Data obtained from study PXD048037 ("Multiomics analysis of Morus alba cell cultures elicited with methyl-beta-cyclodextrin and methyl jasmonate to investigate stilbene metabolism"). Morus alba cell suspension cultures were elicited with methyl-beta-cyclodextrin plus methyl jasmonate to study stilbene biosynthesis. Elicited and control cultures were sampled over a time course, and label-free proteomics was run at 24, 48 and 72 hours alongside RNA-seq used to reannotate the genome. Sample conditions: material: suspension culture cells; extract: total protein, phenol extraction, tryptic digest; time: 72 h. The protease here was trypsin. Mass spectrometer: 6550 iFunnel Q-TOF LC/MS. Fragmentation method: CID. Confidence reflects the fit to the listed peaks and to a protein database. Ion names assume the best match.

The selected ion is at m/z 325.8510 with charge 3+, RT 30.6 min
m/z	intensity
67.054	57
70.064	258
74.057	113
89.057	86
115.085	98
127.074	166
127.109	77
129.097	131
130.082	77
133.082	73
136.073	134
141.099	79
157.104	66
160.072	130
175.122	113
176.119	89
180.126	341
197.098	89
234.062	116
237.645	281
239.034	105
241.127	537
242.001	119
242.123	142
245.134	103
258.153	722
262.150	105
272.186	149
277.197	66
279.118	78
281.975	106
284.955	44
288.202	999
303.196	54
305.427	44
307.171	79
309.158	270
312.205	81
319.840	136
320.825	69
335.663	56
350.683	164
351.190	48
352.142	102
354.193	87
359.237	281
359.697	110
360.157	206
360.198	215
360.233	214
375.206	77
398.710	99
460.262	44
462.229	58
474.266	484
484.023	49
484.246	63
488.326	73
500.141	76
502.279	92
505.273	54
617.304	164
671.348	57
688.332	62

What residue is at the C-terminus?
Arginine [R].

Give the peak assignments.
[(70.064, "imm P"), (175.122, "y1"), (180.126, "y3^2"), (241.127, "b2-NH3"), (258.153, "b2"), (288.202, "y2"), (309.158, "b5^2"), (335.663, "b6-H2O^2"), (351.190, "y6-NH3^2"), (359.237, "y3"), (359.697, "y6^2"), (360.157, "PFD internal"), (474.266, "y4"), (502.279, "b4"), (617.304, "b5"), (688.332, "b6")]

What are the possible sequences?
TRPFDAIR 95%